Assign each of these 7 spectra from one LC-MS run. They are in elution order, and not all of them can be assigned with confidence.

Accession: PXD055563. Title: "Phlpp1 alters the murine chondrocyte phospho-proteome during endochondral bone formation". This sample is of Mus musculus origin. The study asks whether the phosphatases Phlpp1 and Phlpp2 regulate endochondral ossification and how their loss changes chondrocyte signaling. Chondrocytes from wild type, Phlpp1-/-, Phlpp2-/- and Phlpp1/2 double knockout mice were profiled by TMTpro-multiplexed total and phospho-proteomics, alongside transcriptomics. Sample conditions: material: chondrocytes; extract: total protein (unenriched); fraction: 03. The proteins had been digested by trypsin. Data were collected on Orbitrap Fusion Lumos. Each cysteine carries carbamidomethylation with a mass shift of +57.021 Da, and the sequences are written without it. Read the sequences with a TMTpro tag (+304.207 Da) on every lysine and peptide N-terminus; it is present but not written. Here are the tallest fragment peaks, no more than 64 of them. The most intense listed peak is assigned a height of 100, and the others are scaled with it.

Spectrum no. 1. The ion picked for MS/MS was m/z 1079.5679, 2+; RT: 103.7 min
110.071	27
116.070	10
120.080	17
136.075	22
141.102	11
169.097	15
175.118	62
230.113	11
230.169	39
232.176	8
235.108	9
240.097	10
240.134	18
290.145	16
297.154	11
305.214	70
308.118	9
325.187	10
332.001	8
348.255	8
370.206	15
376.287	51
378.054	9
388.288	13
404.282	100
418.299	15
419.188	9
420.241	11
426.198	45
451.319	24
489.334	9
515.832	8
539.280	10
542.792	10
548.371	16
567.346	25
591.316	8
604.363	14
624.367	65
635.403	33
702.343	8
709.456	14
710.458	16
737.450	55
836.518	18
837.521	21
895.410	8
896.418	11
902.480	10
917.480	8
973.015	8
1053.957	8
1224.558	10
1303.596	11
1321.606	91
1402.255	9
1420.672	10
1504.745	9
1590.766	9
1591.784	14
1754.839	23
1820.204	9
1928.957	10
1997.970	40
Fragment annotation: 175.12 [y1 +R], 290.15 [y2 +D], 419.19 [y3 +E], 895.41 [y7], 404.28 [b1 +V], 567.35 [b2 +Y], 624.37 [b3 +G], 737.45 [b4 +L], 836.52 [b5 +V], 376.29 [a1], 709.46 [a4], 240.13 [internal-PAA], 297.15 [internal-PAAG], 426.20 [internal-PAAGE], 539.28 [internal-PAAGEL], 136.08 [imm(Y)], 305.21 [intact tag], 710.46 [a4 isotope], 837.52 [b5 isotope], 896.42 [y7 isotope]
Shortlist:
1) VYGLVPAAGELYAEEDR isolated at M+2 (0.99)
Molecular formula: C91[13C]7H151N21[15N]2O31
Bond coverage: 9 of 16
Protein match: Melanotransferrin (Meltf, Q9R0R1)
Order not shown by the fragments: P6-E10, L11-E14

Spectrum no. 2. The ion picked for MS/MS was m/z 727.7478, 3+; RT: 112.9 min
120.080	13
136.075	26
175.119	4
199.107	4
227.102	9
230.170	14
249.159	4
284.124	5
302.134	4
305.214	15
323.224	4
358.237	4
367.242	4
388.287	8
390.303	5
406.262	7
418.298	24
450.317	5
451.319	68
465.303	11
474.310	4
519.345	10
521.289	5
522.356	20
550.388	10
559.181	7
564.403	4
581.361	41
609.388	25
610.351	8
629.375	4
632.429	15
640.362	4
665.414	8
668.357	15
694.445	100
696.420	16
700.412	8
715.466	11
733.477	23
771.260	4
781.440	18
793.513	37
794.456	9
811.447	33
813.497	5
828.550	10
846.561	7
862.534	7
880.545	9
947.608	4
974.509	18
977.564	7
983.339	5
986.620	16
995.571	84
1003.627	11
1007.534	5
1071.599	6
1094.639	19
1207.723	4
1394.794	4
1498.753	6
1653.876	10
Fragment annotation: 451.32 [y1 +K], 522.36 [y2 +A], 609.39 [y3 +S], 696.42 [y4 +S], 811.45 [y5 +N[Deamidated]], 974.51 [y6 +Y], 418.30 [b1 +L], 581.36 [b2 +Y], 694.45 [b3 +L], 793.51 [b4 +V], 880.55 [b5 +S], 995.57 [b6 +D], 1094.64 [b7 +V], 1207.72 [b8 +L], 862.53 [b5-H2O], 977.56 [b6-H2O], 390.30 [a1], 284.12 [internal-VSD-H2O], 302.13 [internal-VSD], 136.08 [imm(Y)], 305.21 [intact tag]
Shortlist:
1) LYLVSDVLYN[Deamidated]SSAK (0.99)
Molecular formula: C88[13C]14H163N17[15N]4O30
Bond coverage: 13 of 13
Protein match: U2 snRNP-associated SURP motif-containing protein (U2surp, Q6NV83)
Order not shown by the fragments: none

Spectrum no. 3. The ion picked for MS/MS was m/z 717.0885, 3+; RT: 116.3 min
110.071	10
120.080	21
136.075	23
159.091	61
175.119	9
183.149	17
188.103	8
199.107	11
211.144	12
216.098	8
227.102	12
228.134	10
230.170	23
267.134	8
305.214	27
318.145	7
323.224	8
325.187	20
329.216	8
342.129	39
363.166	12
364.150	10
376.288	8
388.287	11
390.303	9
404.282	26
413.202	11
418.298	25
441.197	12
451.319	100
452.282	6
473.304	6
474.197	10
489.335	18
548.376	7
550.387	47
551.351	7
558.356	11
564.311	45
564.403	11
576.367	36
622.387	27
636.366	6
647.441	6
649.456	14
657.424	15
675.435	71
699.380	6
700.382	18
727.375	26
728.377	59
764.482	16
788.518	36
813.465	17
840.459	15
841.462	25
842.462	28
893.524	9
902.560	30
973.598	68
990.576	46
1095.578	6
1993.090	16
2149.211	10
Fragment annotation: 451.32 [y1 +K], 550.39 [y2 +V], 649.46 [y3 +V], 764.48 [y4 +D], 893.52 [y5 +E], 990.58 [y6 +P], 418.30 [b1 +I], 489.34 [b2 +A], 576.37 [b3 +S], 675.44 [b4 +V], 788.52 [b5 +L], 902.56 [b6 +N], 973.60 [b7 +A], 558.36 [b3-H2O], 657.42 [b4-H2O], 390.30 [a1], 548.38 [a3], 647.44 [a4], 199.11 [internal-PE-CO], 227.10 [internal-PE], 228.13 [internal-LN], 342.13 [internal-PED], 441.20 [internal-PEDV], 159.09 [imm(W)], 305.21 [intact tag]
Shortlist:
1) IASVLNAWPEDVVK (0.99)
Molecular formula: C87[13C]14H163N19[15N]4O27
Bond coverage: 13 of 13
Protein match: NADP-dependent malic enzyme (Me1, P06801)
Order not shown by the fragments: none

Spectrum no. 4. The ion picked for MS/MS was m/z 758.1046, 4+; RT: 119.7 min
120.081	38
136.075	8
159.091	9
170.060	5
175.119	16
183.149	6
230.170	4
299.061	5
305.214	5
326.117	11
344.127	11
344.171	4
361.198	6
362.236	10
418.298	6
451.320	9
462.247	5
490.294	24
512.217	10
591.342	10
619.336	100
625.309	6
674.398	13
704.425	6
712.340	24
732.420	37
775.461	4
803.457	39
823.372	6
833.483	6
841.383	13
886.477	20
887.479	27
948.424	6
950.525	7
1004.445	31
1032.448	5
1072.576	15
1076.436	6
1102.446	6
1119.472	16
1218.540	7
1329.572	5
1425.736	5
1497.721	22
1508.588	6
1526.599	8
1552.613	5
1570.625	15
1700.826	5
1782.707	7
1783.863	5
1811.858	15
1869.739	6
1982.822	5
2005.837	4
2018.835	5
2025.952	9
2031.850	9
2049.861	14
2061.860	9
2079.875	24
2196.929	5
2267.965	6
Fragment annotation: 175.12 [y1 +R], 361.20 [y2 +W], 462.25 [y3 +T], 625.31 [y4 +Y], 712.34 [y5 +S], 841.38 [y6 +E], 1004.45 [y7 +Y], 1119.47 [y8 +D], 1218.54 [y9 +V], 1782.71 [y13], 1869.74 [y14 +S], 1982.82 [y15 +L], 2079.88 [y16 +P], 362.24 [b1 +G], 490.29 [b2 +Q], 619.34 [b3 +E], 732.42 [b4 +L], 803.46 [b5 +A], 950.53 [b6 +F], 1497.72 [b11], 1811.86 [b13 +WQ], 2025.95 [b15 +VD], 344.17 [y2-NH3], 823.37 [y6-H2O], 1102.45 [y8-NH3], 1329.57 [y10-NH3], 2061.86 [y16-H2O], 591.34 [a3], 704.43 [a4], 775.46 [a5], 1783.86 [a13], 120.08 [imm(F)], 136.08 [imm(Y)], 159.09 [imm(W)], 305.21 [intact tag]
Shortlist:
1) GQELAFPLSPDWQVDYESYTWR, carrying a calcium ion in place of two protons (+37.947 Da) at an undetermined site (0.90)
Protein match: Elongation factor 1-gamma (Eef1g, Q9D8N0)

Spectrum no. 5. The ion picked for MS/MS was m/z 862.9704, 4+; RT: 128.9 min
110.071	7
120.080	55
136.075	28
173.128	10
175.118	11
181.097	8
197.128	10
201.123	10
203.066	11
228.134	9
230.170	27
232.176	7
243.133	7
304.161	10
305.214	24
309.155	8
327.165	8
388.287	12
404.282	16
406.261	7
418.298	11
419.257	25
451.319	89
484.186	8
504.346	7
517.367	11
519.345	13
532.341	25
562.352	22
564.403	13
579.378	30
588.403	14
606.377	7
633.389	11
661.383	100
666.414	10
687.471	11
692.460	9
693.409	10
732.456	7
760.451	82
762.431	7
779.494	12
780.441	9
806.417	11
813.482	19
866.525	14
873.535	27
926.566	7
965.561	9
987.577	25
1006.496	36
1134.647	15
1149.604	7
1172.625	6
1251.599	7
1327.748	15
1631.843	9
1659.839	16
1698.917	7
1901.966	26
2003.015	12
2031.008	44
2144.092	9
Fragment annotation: 451.32 [y1 +K], 579.38 [y2 +Q], 692.46 [y3 +L], 779.49 [y4 +S], 866.53 [y5 +S], 1698.92 [y12], 419.26 [b1 +N], 532.34 [b2 +L], 661.38 [b3 +E], 760.45 [b4 +V], 873.54 [b5 +L], 987.58 [b6 +N], 1134.65 [b7 +F], 1901.97 [b13], 2031.01 [b14 +E], 2144.09 [b15 +L], 562.35 [y2-NH3], 1149.60 [y17-NH3++], 504.35 [a2], 633.39 [a3], 732.46 [a4], 2003.02 [a14], 173.13 [internal-IS-CO], 201.12 [internal-IS], 228.13 [internal-LN], 243.13 [internal-LE], 309.16 [internal-PTQ-H2O], 327.17 [internal-PTQ], 120.08 [imm(F)], 305.21 [intact tag]
Shortlist:
1) NLEVLNFFNNQIEELPTQISSLQK, carrying a sodium ion in place of a proton (+21.982 Da) at an undetermined site (0.90)
Protein match: Ras suppressor protein 1 (Rsu1, Q01730)

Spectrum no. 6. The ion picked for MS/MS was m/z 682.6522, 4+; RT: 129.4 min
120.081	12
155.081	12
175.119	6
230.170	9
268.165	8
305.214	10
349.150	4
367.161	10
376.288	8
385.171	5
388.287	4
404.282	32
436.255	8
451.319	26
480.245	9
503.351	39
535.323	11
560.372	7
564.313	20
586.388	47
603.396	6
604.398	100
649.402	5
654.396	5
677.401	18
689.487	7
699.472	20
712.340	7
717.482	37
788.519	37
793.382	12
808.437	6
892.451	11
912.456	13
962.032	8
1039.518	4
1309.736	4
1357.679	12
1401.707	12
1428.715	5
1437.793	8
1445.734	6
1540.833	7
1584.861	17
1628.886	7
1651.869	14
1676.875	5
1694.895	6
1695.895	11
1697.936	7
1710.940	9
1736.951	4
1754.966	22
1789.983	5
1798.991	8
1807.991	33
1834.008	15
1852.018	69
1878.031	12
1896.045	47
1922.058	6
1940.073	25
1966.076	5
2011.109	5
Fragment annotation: 451.32 [y1 +K], 1940.07 [y15], 2011.11 [y16 +A], 404.28 [b1 +V], 503.35 [b2 +V], 604.40 [b3 +T], 717.48 [b4 +I], 788.52 [b5 +A], 1437.79 [y10-NH3], 1922.06 [y15-H2O], 962.03 [y15-NH3++], 586.39 [b3-H2O], 699.47 [b4-H2O], 376.29 [a1], 689.49 [a4], 155.08 [internal-PG], 268.17 [internal-PGL], 120.08 [imm(F)], 305.21 [intact tag]
Shortlist:
1) VVTIAPGLFATPLLTTLPEK with a calcium ion in place of two protons (+37.947 Da); the site is not settled (0.40)

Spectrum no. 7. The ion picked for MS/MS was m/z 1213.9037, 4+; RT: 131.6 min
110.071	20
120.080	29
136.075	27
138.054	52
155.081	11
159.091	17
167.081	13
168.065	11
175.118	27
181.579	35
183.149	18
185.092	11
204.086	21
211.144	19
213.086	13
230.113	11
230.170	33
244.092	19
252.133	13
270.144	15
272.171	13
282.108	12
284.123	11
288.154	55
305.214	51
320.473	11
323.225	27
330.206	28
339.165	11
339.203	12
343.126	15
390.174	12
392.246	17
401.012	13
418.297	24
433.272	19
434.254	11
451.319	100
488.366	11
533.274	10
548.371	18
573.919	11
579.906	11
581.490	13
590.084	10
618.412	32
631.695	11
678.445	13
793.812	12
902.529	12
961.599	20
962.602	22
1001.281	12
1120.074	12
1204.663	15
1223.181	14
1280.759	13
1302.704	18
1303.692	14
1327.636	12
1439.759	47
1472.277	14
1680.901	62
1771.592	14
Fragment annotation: 451.32 [y1 +K], 678.45 [y3 +LN], 961.60 [y6 +PSV], 392.25 [b1 +S], 618.41 [b3 +LL], 1302.70 [b9], 1439.76 [b10 +H], 1680.90 [b12 +LQ], 284.12 [internal-PAD], 339.20 [internal-LQP], 110.07 [imm(H)], 136.08 [imm(Y)], 305.21 [intact tag], 962.60 [y6 isotope]
Shortlist:
1) SLLPADCQIHLQPQLIPPNMEEYMN[Deamidated]GLLSAVLPSVLNK (0.50)
2) SLLPADCQIHLQPQLIPPN[Deamidated]MEEYMNGLLSAVLPSVLNK (0.10)